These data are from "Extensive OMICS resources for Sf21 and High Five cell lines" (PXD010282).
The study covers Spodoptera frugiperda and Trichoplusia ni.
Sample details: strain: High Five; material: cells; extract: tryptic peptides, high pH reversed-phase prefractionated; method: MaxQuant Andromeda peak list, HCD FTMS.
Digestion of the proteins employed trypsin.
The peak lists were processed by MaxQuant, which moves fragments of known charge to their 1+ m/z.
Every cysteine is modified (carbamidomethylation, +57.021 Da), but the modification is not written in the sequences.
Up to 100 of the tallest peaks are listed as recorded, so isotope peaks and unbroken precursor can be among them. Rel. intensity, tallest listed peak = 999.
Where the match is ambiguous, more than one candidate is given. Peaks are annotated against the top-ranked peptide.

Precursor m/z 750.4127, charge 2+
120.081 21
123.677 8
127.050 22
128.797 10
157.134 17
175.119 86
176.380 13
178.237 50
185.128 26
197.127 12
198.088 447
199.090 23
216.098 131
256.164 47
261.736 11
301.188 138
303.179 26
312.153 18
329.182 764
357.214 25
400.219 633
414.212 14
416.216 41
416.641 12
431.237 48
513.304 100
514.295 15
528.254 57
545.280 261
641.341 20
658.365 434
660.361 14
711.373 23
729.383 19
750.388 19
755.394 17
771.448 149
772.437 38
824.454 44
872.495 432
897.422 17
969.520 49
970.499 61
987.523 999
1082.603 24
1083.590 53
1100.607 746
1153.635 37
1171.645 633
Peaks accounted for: int AL-CO = 157.13 | y1 = 175.12 | int AL = 185.13 | b2-H2O = 198.09 | b2-H2O isotope = 199.09 | b2 = 216.10 | int ALA = 256.16 | a3 = 301.19 | y2 = 303.18 | b3 = 329.18 | b4 = 400.22 | y3-NH3 = 414.21 | y3 = 431.24 | b5 = 513.30 | y4-NH3 = 528.25 | y4 = 545.28 | y5-NH3 = 641.34 | y5 = 658.37 | b7-H2O = 711.37 | b7 = 729.38 | y6 = 771.45 | b8-H2O = 824.45 | y7 = 872.50 | y8-H2O = 969.52 | y8-NH3 = 970.50 | y8 = 987.52 | y9-H2O = 1082.60 | y9-NH3 = 1083.59 | y9 = 1100.61 | y10-H2O = 1153.64 | y10 = 1171.65
Putative peptide: [Carbamyl]-TALAIDTIINQQR
How sure: 0.90
Modifications: carbamylation on the N-terminus; Elemental formula: C63H110N20O22; Error: +0.3 ppm; Share of listed intensity explained: 95%; Cleavages seen: 11 of 12; Neutral mass: 1498.811 Da; Stretches of unproven order: T1-A2